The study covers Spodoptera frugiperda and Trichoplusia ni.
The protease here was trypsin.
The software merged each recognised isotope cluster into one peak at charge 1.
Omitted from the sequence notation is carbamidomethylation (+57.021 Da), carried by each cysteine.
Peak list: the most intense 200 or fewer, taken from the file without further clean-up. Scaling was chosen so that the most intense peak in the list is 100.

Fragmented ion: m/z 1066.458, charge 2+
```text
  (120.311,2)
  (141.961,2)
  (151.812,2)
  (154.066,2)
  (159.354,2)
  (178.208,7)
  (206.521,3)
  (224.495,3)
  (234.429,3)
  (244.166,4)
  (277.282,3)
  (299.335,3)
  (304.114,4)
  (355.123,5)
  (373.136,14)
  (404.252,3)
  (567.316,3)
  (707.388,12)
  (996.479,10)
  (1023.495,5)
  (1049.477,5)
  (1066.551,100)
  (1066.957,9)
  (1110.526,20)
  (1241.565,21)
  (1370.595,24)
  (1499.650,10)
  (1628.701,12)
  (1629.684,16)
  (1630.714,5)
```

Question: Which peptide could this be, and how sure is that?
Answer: SDTSLEEEMNSSDSGYRPK [0.99]

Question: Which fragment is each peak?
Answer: 244.166 [y2]; 707.388 [y6]; 996.479 [y9]; 1110.526 [y10]; 1241.565 [y11]; 1370.595 [y12]; 1499.650 [y13]; 1628.701 [y14]; 304.114 [b3]; 373.136 [b4-18]

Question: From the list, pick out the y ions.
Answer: y2, y6, y9, y10, y11, y12, y13 and y14.

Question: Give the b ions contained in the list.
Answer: b3.

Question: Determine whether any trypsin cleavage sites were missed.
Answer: Missed sites: 0.